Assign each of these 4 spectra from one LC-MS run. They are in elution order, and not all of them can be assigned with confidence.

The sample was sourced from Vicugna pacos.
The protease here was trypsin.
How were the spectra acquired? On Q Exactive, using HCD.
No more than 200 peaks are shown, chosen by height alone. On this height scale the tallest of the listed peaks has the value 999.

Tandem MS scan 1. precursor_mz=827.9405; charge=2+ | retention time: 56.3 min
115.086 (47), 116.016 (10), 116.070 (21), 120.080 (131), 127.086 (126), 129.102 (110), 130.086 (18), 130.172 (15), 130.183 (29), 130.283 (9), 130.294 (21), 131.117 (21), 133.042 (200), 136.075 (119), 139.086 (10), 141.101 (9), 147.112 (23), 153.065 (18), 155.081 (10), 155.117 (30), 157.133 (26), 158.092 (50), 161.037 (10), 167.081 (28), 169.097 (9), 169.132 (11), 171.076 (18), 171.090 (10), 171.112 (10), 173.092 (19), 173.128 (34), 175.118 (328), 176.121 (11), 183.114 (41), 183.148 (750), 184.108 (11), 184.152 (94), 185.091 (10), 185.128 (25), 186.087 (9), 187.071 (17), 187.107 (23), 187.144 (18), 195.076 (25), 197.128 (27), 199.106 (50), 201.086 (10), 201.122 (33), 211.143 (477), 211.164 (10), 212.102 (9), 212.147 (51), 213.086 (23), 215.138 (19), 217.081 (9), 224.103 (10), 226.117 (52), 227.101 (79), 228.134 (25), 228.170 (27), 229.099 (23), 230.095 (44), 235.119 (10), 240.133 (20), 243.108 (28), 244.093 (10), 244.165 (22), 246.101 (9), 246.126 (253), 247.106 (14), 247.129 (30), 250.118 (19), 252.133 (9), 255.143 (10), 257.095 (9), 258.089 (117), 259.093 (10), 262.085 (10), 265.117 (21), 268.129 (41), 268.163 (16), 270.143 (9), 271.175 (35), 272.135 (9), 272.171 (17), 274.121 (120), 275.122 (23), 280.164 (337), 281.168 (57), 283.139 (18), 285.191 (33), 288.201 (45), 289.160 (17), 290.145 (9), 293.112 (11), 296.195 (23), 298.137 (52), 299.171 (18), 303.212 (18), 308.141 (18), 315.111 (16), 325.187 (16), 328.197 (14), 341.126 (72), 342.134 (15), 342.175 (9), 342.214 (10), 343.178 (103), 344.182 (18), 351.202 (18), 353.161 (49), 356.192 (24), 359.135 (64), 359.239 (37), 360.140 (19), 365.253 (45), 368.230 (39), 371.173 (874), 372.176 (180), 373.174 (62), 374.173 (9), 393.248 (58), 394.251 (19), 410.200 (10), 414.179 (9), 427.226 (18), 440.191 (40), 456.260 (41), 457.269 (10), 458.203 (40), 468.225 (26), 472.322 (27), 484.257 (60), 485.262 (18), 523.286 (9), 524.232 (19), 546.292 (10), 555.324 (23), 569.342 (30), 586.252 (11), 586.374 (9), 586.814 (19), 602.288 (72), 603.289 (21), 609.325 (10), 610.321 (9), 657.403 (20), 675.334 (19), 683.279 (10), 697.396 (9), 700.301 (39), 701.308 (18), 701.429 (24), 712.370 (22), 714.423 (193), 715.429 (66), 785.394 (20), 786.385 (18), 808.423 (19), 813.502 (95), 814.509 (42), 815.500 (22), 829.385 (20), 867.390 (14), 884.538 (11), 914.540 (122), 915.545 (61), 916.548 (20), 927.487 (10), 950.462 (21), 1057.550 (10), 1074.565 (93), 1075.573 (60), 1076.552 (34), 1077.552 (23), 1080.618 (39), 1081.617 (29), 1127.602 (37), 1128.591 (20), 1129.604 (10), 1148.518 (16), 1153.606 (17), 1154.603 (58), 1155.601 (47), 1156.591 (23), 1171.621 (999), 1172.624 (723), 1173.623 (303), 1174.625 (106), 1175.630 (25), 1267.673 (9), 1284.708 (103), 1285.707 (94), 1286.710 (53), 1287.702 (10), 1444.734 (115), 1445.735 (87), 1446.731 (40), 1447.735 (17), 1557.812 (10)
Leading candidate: PIC[Carbamidomethyl]LPC[Carbamidomethyl]TVGANLALR
Estimated confidence: near certain
Modifications: carbamidomethylation on C3 and carbamidomethylation on C6
Molecular formula: C71H123N21O20S2
Precursor error: -1.8 ppm
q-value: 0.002
Protein match: Complement C2 (C2, A0A6I9IPG5)
Organism: Vicugna pacos
Interpreted peaks: 133.04 [C(cam) immonium]; 157.13 [internal LA-CO]; 158.09 [y1-NH3+]; 173.13 [internal TV-CO]; 175.12 [y1+]; 176.12 [y1+ M+1]; 183.11 [internal TV-H2O]; 183.15 [a2+]; 184.15 [a2+ M+1]; 185.13 [internal LA]; 186.09 [internal AN]; 201.12 [internal TV]; 211.14 [b2+]; 212.15 [b2+ M+1]; 228.13 [internal NL]; 230.10 [internal PC[Carbamidomethyl]-CO]; 243.11 [internal GAN]; 246.13 [internal IC[Carbamidomethyl]-CO]; 247.13 [internal IC[Carbamidomethyl]-CO M+1]; 258.09 [internal PC[Carbamidomethyl]]; 259.09 [internal PC[Carbamidomethyl] M+1]; 262.09 [internal C[Carbamidomethyl]T]; 271.18 [y2-NH3+]; 274.12 [internal IC[Carbamidomethyl]]; 275.12 [internal IC[Carbamidomethyl] M+1]; 288.20 [y2+]; 299.17 [internal ANL]; 341.13 [internal PC[Carbamidomethyl]T-H2O]; 342.18 [internal VGAN]; 342.21 [y3-NH3+]; 343.18 [a3+]; 344.18 [a3+ M+1]; 353.16 [b3-H2O+]; 356.19 [internal GANL]; 359.14 [internal PC[Carbamidomethyl]T]; 359.24 [y3+]; 360.14 [internal PC[Carbamidomethyl]T M+1]; 371.17 [b3+]; 372.18 [b3+ M+1]; 456.26 [a4+]; 458.20 [internal PC[Carbamidomethyl]TV]; 472.32 [y4+]; 484.26 [b4+]; 485.26 [b4+ M+1]; 569.34 [y5-NH3+]; 657.40 [y6+]; 697.40 [y7-NH3+]; 714.42 [y7+]; 715.43 [y7+ M+1]; 914.54 [y9+]; 915.55 [y9+ M+1]; 916.55 [y9+ M+2]; 1057.55 [y10-NH3+]; 1074.57 [y10+]; 1075.57 [y10+ M+1]; 1153.61 [y11-H2O+]; 1154.60 [y11-NH3+]; 1155.60 [y11-NH3+ M+1]; 1171.62 [y11+]; 1172.62 [y11+ M+1]; 1173.62 [y11+ M+2]; 1174.63 [y11+ M+3]; 1267.67 [y12-NH3+]; 1284.71 [y12+]; 1285.71 [y12+ M+1]; 1286.71 [y12+ M+2]; 1287.70 [y12+ M+3]; 1444.73 [y13+]; 1445.74 [y13+ M+1]; 1446.73 [y13+ M+2]; 1447.74 [y13+ M+3]; 1557.81 [y14+]

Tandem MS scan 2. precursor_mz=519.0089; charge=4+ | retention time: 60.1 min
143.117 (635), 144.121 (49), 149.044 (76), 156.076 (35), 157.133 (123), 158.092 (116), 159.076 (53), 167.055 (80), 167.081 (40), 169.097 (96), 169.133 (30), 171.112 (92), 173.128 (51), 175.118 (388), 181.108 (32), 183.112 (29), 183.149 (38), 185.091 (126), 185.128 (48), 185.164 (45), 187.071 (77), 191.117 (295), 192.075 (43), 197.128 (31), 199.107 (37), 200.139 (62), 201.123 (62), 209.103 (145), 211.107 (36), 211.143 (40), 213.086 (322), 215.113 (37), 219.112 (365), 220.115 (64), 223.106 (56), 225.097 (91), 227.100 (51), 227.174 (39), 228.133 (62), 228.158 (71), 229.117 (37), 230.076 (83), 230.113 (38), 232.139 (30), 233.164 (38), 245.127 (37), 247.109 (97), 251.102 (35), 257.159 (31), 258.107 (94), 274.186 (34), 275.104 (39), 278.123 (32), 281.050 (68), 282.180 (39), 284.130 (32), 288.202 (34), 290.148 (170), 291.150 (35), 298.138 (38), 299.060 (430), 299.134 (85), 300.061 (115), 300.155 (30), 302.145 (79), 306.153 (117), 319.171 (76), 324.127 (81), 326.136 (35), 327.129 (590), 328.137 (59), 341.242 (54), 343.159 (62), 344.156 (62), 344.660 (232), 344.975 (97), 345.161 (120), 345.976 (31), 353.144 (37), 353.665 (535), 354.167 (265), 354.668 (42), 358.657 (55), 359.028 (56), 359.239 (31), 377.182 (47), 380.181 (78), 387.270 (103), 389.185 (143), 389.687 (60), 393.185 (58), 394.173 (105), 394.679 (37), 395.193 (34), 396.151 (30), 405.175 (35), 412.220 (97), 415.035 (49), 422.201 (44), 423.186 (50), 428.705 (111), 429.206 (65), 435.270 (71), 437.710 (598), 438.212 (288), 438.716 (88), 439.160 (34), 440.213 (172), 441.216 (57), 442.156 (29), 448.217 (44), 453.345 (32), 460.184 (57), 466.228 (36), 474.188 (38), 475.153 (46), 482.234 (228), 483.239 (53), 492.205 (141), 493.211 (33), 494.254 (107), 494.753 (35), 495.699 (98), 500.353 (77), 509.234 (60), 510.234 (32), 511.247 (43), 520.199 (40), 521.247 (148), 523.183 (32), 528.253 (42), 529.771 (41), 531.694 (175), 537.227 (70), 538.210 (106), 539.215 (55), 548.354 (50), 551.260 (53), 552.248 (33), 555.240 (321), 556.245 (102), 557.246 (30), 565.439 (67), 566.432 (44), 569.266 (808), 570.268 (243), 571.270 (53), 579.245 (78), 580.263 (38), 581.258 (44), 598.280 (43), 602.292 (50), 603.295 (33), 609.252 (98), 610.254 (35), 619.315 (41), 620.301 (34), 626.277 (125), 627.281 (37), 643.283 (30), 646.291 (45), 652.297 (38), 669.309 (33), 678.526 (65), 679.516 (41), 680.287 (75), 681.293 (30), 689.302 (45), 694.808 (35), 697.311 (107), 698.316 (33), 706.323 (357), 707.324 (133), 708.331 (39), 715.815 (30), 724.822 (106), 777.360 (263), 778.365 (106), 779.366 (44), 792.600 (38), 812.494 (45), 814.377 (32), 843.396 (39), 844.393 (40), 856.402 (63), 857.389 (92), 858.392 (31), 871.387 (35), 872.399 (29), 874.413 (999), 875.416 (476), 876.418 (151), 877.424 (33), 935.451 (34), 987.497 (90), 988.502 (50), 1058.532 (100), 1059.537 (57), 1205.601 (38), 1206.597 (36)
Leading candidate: GIPDNLDAAFALPAHSYSGR at M+1
Estimated confidence: likely
Next best: GIPDN[Deamidated]LDAAFALPAHSYSGR (long shot)
Protein match: Vitronectin (VTN, A0A6J0AW18)
Organism: Vicugna pacos
Interpreted peaks for the leading candidate: 143.12 [a2+]; 144.12 [a2+ M+1]; 157.13 [internal AL-CO]; 158.09 [y1-NH3+]; 159.08 [internal DA-CO]; 169.10 [internal PA]; 171.11 [b2+]; 175.12 [y1+]; 181.11 [internal AH-CO]; 183.15 [internal IP-CO]; 185.09 [internal PD-CO]; 185.13 [internal AL]; 187.07 [internal DA]; 191.12 [internal AF-CO]; 200.14 [internal NL-CO]; 201.12 [internal LD-CO]; 209.10 [internal AH]; 211.14 [internal IP]; 213.09 [internal PD]; 215.11 [y2-NH3+]; 219.11 [internal AF]; 220.12 [internal AF M+1]; 223.11 [internal SY-CO]; 225.10 [internal HS]; 228.13 [internal NL]; 229.12 [internal LD]; 230.08 [internal DN]; 232.14 [y2+]; 251.10 [internal SY]; 258.11 [internal DAA]; 282.18 [internal ALP]; 290.15 [internal AAF]; 291.15 [internal AAF M+1]; 300.16 [internal LDA]; 302.15 [y3-NH3+]; 306.15 [internal PAH]; 319.17 [y3+]; 327.13 [internal PDN]; 343.16 [internal DNL]; 344.66 [y6-H2O++]; 345.16 [y6-H2O++ M+1]; 353.67 [y6++]; 354.17 [y6++ M+1]; 354.67 [y6++ M+2]; 380.18 [y7-H2O++]; 389.19 [y7++]; 389.69 [y7++ M+1]; 393.19 [internal PAHS]; 405.18 [internal DAAF]; 428.71 [y8-H2O++]; 429.21 [y8-H2O++ M+1]; 437.71 [y8++]; 438.21 [y8++ M+1]; 438.72 [y8++ M+2]; 440.21 [internal IPDN]; 441.22 [internal IPDN M+1]; 482.23 [y4+]; 483.24 [y4+ M+1]; 494.25 [y9++]; 494.75 [y9++ M+1]; 529.77 [y10++]; 551.26 [y5-H2O+]; 555.24 [internal PDNLD]; 556.25 [internal PAHSY]; 557.25 [internal PAHSY M+1]; 569.27 [y5+]; 570.27 [y5+ M+1]; 571.27 [y5+ M+2]; 602.29 [y17+++]; 626.28 [internal PDNLDA]; 627.28 [internal PDNLDA M+1]; 643.28 [internal PAHSYS]; 689.30 [y6-NH3+]; 706.32 [y6+]; 707.32 [y6+ M+1]; 708.33 [y6+ M+2]; 777.36 [y7+]; 778.37 [y7+ M+1]; 779.37 [y7+ M+2]; 856.40 [y8-H2O+]; 857.39 [y8-NH3+]; 858.39 [y8-NH3+ M+1]; 874.41 [y8+]; 875.42 [y8+ M+1]; 876.42 [y8+ M+2]; 877.42 [y8+ M+3]; 987.50 [y9+]; 988.50 [y9+ M+1]; 1058.53 [y10+]; 1059.54 [y10+ M+1]; 1205.60 [y11+]; 1206.60 [y11+ M+1]

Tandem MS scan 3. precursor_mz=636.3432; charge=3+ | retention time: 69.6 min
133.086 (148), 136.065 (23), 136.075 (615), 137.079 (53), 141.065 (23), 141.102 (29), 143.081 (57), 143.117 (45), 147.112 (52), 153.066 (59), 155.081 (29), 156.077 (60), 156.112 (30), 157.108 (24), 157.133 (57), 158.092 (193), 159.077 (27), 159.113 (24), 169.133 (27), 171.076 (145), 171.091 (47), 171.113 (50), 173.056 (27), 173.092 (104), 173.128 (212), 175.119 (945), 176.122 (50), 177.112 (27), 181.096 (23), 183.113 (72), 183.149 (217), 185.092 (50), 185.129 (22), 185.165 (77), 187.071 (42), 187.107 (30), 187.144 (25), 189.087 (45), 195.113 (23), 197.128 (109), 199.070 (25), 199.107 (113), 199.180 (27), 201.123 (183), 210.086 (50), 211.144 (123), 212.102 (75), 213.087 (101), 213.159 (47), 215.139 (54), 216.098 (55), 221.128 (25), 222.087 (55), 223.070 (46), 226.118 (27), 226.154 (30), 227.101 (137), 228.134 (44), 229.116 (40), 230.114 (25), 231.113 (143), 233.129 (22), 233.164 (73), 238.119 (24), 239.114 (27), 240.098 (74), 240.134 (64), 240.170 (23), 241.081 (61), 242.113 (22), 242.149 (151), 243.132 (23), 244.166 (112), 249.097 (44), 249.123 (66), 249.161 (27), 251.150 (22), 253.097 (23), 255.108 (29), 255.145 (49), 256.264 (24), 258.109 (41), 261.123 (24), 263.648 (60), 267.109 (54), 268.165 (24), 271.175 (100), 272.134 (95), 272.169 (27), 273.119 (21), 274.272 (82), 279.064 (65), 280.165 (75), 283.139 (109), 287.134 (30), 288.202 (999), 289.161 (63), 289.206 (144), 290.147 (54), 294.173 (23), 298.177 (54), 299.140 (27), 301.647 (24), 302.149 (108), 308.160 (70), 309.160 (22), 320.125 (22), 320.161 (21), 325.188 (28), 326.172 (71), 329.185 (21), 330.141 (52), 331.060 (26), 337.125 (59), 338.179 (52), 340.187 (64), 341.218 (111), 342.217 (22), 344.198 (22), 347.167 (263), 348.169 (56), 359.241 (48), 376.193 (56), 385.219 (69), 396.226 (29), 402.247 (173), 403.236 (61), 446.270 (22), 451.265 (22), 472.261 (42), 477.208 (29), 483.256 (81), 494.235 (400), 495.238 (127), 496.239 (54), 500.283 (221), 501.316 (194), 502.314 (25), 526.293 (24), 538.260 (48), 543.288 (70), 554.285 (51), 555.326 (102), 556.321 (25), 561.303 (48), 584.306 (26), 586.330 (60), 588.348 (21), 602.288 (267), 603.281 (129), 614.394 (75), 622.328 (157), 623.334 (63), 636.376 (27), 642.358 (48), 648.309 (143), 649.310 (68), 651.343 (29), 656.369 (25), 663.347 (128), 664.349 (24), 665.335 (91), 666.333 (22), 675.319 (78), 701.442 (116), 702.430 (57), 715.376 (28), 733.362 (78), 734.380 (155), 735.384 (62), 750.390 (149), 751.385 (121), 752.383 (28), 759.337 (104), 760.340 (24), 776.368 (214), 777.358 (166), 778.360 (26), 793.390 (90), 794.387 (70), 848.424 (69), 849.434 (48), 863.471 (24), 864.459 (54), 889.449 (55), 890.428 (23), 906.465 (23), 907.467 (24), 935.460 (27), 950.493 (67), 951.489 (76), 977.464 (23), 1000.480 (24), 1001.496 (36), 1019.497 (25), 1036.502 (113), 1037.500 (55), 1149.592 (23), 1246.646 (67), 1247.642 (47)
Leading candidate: AGLFTAVPLSTNAYPDLR at M+1
Estimated confidence: near certain
Modifications: none
Molecular formula: C87H136N22O26
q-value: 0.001
Protein match: Vitamin K-dependent protein S (PROS1, A0A6I9IPS7)
Organism: Vicugna pacos
Interpreted peaks: 136.08 [Y immonium]; 137.08 [Y immonium M+1]; 157.11 [y1-H2O+]; 158.09 [y1-NH3+]; 175.12 [y1+]; 176.12 [y1+ M+1]; 242.15 [b3+]; 268.17 [internal AVP]; 271.18 [y2-NH3+]; 280.17 [internal PLS-H2O]; 287.13 [internal TNA]; 288.20 [y2+]; 289.21 [y2+ M+1]; 298.18 [internal PLS]; 302.15 [internal FTA-H2O]; 320.16 [internal FTA]; 326.17 [internal PDL]; 385.22 [y3-H2O+]; 472.26 [b5-H2O+]; 483.26 [y4-NH3+]; 500.28 [y4+]; 543.29 [b6-H2O+]; 561.30 [b6+]; 584.31 [internal PLSTNA]; 642.36 [b7-H2O+]; 663.35 [y5+]; 664.35 [y5+ M+1]; 734.38 [y6+]; 735.38 [y6+ M+1]; 750.39 [y14-H2O++]; 848.42 [y7+]; 849.43 [y7+ M+1]; 1036.50 [y9+]; 1037.50 [y9+ M+1]; 1149.59 [y10+]; 1246.65 [y11+]; 1247.64 [y11+ M+1]

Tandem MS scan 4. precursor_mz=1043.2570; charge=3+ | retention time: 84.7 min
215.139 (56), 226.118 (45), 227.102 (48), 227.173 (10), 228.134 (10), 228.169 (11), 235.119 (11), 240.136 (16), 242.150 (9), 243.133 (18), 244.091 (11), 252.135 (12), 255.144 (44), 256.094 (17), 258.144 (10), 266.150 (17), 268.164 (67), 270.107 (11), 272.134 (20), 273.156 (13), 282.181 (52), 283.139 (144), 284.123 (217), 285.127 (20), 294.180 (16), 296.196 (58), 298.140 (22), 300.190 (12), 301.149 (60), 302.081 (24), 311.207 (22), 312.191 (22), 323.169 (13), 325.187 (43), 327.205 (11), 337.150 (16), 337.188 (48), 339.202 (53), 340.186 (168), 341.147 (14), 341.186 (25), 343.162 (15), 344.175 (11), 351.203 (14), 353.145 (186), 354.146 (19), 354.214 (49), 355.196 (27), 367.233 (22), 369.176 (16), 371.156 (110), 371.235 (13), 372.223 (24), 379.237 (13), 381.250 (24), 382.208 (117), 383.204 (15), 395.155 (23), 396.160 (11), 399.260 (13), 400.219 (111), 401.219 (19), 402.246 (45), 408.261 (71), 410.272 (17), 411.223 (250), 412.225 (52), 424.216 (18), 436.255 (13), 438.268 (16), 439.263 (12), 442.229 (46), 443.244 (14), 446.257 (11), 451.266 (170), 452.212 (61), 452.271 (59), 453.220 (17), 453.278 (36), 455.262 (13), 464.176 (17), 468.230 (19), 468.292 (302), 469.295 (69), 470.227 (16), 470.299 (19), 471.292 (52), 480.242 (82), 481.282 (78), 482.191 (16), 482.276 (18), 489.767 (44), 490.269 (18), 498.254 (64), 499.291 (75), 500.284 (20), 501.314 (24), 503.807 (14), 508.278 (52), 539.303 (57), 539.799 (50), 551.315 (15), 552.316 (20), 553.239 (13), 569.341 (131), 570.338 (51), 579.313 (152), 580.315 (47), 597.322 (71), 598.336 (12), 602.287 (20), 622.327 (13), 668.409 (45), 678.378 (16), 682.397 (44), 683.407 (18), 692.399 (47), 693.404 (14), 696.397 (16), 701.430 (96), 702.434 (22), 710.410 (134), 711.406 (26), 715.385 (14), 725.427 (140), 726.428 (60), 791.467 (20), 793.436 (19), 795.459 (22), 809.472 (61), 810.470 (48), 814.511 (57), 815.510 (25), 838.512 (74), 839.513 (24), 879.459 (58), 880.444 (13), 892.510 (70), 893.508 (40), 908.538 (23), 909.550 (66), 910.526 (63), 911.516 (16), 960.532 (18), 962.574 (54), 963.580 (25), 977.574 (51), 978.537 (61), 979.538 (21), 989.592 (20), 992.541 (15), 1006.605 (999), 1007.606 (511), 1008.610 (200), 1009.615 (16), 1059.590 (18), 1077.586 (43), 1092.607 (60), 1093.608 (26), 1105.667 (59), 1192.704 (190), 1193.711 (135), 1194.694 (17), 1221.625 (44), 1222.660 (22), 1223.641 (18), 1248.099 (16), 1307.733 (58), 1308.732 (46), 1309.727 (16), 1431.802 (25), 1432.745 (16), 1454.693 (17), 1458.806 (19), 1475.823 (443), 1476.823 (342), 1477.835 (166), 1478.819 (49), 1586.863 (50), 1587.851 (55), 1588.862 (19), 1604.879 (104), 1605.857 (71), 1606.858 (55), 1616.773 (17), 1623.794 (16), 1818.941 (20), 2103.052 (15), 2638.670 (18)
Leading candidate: VVGGSVPLEASVLVTIEPADSVPALGVTPPVR at M+2
Estimated confidence: very likely
Modifications: none
Molecular formula: C141H237N35O44
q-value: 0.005
Protein match: Basement membrane-specific heparan sulfate proteoglycan core protein isoform X1 (HSPG2, A0ABM5EDP3)
Organism: Vicugna pacos
Interpreted peaks: 215.14 [internal TI]; 227.10 [internal EP]; 228.17 [a3+]; 240.14 [internal ASV-H2O]; 242.15 [internal ALG]; 243.13 [internal LE]; 258.14 [internal ASV]; 268.16 [internal VPA]; 282.18 [internal PAL]; 284.12 [internal PAD]; 285.13 [internal PAD M+1]; 294.18 [internal PPV]; 298.14 [internal EPA]; 300.19 [internal SVL]; 301.15 [internal VGGS]; 339.20 [internal PALG]; 340.19 [internal PLE]; 341.19 [internal PLE M+1]; 354.21 [y3-NH3+]; 355.20 [internal SVPA]; 371.16 [internal PADS]; 371.24 [y3+]; 372.22 [a5+]; 381.25 [internal VPAL]; 382.21 [b5-H2O+]; 399.26 [internal SVLV]; 400.22 [b5+]; 401.22 [b5+ M+1]; 411.22 [internal PLEA]; 412.23 [internal PLEA M+1]; 438.27 [internal PALGV]; 451.27 [y4-NH3+]; 452.27 [y4-NH3+ M+1]; 453.28 [y4-NH3+ M+2]; 468.29 [y4+]; 469.30 [y4+ M+1]; 470.23 [internal PADSV]; 470.30 [y4+ M+2]; 471.29 [a6+]; 481.28 [b6-H2O+]; 498.25 [internal PLEAS]; 499.29 [b6+]; 503.81 [y10++]; 552.32 [y5-NH3+]; 569.34 [y5+]; 570.34 [y5+ M+1]; 597.32 [internal PLEASV]; 668.41 [y6+]; 725.43 [y7+]; 726.43 [y7+ M+1]; 838.51 [y8+]; 839.51 [y8+ M+1]; 909.55 [y9+]; 1006.61 [y10+]; 1007.61 [y10+ M+1]; 1008.61 [y10+ M+2]; 1009.62 [y10+ M+3]; 1077.59 [b12-H2O+]; 1105.67 [y11+]; 1192.70 [y12+]; 1193.71 [y12+ M+1]; 1458.81 [y15-NH3+]; 1475.82 [y15+]; 1476.82 [y15+ M+1]; 1477.84 [y15+ M+2]; 1586.86 [y16-H2O+]; 1587.85 [y16-NH3+]; 1588.86 [y16-NH3+ M+1]